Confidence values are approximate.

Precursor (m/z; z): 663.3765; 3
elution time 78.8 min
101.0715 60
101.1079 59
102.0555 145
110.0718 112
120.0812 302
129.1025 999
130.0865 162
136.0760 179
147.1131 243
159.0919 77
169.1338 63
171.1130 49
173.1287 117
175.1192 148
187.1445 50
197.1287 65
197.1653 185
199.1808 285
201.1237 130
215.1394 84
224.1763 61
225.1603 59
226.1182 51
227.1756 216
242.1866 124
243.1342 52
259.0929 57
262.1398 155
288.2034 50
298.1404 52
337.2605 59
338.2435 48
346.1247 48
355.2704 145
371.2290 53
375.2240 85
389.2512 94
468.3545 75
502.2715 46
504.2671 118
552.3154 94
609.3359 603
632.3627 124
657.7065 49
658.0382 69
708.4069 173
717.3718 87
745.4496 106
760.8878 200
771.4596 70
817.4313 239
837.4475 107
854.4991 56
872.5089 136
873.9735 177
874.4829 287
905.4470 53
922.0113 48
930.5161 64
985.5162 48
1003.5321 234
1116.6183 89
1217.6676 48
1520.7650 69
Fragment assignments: {"a(1)": 101.1079, "imm. E": 102.0555, "y(1)-18": 129.1025, "y(1)-17": 130.0865, "y(1)": 147.1131, "b(3)-18^2+": 169.1338, "int. LS-28": 173.1287, "int. TL-28": 187.1445, "int. TL-18": 197.1287, "int. LI-28": 199.1808, "int. LS": 201.1237, "int. TL": 215.1394, "b(2)-18": 224.1763, "b(2)-17": 225.1603, "int. LI": 227.1756, "b(2)": 242.1866, "int. LE": 243.1342, "int. EE": 259.0929, "y(2)": 262.1398, "b(3)-18": 337.2605, "b(3)-17": 338.2435, "b(3)": 355.2704, "int. ELK": 371.2290, "y(3)": 375.2240, "b(4)": 468.3545, "y(8)^2+": 502.2715, "y(4)": 504.2671, "y(10)^2+": 609.3359, "y(5)": 632.3627, "p-17^3+": 657.7065, "p-17^3+ 13C": 658.0382, "y(12)^2+": 717.3718, "y(6)": 745.4496, "y(13)^2+": 760.8878, "b(7)": 771.4596, "y(14)^2+": 817.4313, "b(8)-18": 854.4991, "b(8)": 872.5089, "y(15)^2+": 873.9735, "y(7)": 874.4829, "y(16)^2+": 930.5161, "y(8)-18": 985.5162, "y(8)": 1003.5321, "y(9)": 1116.6183, "y(10)": 1217.6676, "y(13)": 1520.7650}
Proposed peptides:
* KLILSTDTLEELKEIDK, confident
Modifications: none
Cleavages seen: 15 of 16
Protein: Ubiquinol-cytochrome c reductase complex assembly factor 2 (UQCC2, Q9BRT2)
Precursor neutral mass: 1987.108 Da
Order not fixed by the main ion series: T6-D7

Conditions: The biological material was derived from Homo sapiens. Sample conditions: material: bladder tissue; method: LC-MS/MS, Q Exactive HF. The technique used to fragment the peptides was HCD.